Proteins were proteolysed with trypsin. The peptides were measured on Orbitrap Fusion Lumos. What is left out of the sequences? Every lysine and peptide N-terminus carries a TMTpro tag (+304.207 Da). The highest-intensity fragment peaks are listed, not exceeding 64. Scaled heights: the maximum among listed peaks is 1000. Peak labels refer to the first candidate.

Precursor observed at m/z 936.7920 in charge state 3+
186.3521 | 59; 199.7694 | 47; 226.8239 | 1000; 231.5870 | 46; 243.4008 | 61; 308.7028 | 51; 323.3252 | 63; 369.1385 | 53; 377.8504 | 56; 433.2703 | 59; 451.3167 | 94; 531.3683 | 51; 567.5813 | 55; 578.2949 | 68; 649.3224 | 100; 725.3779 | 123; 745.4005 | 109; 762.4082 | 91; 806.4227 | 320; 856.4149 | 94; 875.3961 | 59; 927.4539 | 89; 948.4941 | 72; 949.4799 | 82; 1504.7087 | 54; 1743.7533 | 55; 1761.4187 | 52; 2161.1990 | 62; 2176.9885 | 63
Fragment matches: 578.2949 y5, 649.3224 y6, 762.4082 y7, 948.4941 y8, 433.2703 b2, 725.3779 b4, 856.4149 b5, 927.4539 b6
Top candidate: GAYEMAYSQQENALWLATSQSR (90%)
PTMs: only the fixed ones; Elemental formula: C116[13C]7H187N31[15N]2O40S; Monoisotopic mass: 2807.3509 Da; Explained intensity: 22%